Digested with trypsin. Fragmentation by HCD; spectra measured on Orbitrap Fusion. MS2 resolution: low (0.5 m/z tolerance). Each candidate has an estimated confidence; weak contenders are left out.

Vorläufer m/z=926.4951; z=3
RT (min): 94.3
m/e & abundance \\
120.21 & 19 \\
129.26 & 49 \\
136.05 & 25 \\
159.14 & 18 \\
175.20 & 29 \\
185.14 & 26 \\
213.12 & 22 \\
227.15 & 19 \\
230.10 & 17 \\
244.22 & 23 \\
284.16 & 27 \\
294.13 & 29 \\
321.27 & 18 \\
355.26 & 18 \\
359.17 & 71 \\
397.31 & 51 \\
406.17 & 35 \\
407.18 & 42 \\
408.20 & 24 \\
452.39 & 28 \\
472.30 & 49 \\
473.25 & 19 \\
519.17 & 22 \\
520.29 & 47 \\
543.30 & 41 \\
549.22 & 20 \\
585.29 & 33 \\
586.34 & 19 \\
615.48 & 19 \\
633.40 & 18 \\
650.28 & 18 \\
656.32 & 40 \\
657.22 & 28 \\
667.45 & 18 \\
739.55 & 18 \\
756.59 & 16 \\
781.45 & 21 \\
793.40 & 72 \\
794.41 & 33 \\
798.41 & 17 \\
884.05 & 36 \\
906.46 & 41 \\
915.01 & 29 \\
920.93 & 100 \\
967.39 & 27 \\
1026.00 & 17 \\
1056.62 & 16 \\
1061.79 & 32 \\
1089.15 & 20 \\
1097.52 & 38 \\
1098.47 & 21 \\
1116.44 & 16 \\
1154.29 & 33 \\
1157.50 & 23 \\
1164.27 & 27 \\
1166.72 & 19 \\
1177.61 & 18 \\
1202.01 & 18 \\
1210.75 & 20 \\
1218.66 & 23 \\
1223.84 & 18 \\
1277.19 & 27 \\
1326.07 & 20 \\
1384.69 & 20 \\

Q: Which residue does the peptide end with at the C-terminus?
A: The residue is arginine (R).

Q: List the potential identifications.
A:
- KPLLNSGAWFDATQNDLLHAILPSR (confident)

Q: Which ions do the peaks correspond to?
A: 159.14 = imm(W), 175.20 = y1, 227.15 = b4^2, 284.16 = b5^2 or y5-H2O^2, 359.17 = y3, 397.31 = y7^2, 452.39 = b4, 472.30 = y4, 473.25 = y4 M+1, 585.29 = y5, 615.48 = b11^2, 656.32 = y6, 739.55 = y13^2, 781.45 = b8, 793.40 = y7, 794.41 = y7 M+1, 884.05 = y24^3, 906.46 = y8, 967.39 = b9, 1061.79 = b19^2, 1097.52 = b20^2 or b10-NH3

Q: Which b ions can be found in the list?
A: b4, b8, b9, b11 and b19.

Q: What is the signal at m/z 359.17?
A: m/z 359.17 is labelled y3, which refers to the last 3 residues (PSR), charge 1+.

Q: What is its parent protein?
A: TRAF-type zinc finger domain-containing protein 1 (trafd1.L, A0A1L8I1A6), residues 142 to 166.